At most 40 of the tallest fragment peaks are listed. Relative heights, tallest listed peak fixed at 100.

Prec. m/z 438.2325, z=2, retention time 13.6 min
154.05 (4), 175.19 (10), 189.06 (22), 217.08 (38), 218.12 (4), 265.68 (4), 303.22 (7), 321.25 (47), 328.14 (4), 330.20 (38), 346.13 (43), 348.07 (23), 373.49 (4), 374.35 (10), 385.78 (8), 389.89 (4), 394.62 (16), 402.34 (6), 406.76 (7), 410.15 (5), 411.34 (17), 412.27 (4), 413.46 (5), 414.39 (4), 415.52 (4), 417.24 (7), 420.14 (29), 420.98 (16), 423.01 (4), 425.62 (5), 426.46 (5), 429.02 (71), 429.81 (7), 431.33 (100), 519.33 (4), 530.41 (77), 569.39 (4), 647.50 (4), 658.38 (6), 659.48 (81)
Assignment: SEEVGAKR
How sure: secure
PTMs: none
Calculated mass: 874.4508 Da
Error: -0.5 ppm
Backbone bonds with an ion: 7 of 7
Source protein: Transcription termination/antitermination protein NusG (nusG, P0C1S3)
Position in protein: 2-9
Protein's organism: Staphylococcus aureus
Measured neutral mass: 874.450 Da
Order taken from the database: none
Peak labels: {"y1": 175.19, "a2": 189.06, "b2": 217.08, "y5(2+)": 265.68, "y2": 303.22, "b3-H2O": 328.14, "y6(2+)": 330.20, "b3": 346.13, "y3": 374.35, "y7(2+)": 394.62, "a4": 417.24, "precursor-H2O(2+)": 429.02, "y4": 431.33, "y5": 530.41, "y6": 659.48}

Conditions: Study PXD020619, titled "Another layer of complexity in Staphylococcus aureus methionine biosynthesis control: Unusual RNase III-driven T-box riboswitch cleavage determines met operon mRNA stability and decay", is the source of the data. organism=Staphylococcus aureus subsp. aureus str. Newman. Enzyme: trypsin. Frag. method: CID. Low-resolution MS/MS; allow 0.5 m/z on fragment masses.